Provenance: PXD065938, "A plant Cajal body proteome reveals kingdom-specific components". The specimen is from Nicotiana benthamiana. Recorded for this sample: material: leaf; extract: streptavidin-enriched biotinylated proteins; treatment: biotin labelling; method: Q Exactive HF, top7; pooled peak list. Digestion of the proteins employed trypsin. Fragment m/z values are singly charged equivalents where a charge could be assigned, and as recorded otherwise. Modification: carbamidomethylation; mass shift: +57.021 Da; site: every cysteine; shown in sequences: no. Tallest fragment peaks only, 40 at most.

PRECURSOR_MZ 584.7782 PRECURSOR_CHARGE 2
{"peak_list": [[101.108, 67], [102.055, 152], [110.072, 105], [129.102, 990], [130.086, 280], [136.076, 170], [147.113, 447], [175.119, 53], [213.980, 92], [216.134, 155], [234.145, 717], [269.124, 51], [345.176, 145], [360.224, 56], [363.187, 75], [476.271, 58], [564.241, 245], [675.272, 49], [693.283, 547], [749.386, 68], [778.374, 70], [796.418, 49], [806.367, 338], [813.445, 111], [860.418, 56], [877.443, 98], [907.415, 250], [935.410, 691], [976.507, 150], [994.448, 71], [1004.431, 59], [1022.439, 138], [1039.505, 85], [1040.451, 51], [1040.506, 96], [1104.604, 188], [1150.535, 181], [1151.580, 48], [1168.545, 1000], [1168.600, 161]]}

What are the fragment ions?
- immonium K, 101.108
- a1, 102.055
- y1-H2O, 129.102
- y1-NH3, 130.086
- immonium Y, 136.076
- y1, 147.113
- y2-H2O, 216.134
- y2, 234.145
- b2-NH3, 269.124
- y3-H2O, 345.176
- y3, 363.187
- y4, 476.271
- b4, 564.241
- b5-H2O, 675.272
- b5, 693.283
- a6, 778.374
- b6, 806.367
- a7, 907.415
- b7, 935.410
- a8, 994.448
- b8-H2O, 1004.431
- b8, 1022.439
- y8, 1039.505
- y8 isotope, 1040.506
- parent, 1168.545

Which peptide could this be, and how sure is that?
ERYDEIESK
Chance of being right: 99%
Alternatives: none found